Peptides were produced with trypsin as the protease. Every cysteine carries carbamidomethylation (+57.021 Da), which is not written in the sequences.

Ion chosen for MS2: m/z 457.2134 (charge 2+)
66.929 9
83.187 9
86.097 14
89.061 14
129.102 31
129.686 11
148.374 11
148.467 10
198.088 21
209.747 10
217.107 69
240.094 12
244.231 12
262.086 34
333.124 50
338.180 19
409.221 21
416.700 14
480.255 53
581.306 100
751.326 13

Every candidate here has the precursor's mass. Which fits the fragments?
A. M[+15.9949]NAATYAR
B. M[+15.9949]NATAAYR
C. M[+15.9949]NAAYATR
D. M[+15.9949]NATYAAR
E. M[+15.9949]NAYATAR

B, i.e. M[+15.9949]NATAAYR. Count of matched b and y ions: 4 for A, 6 for B, 3 for C, 4 for D and 3 for E.

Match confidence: almost certain
Assignments:
198.088,b2-CH4SO
262.086,b2
333.124,b3
338.180,y2
409.221,y3
480.255,y4
581.306,y5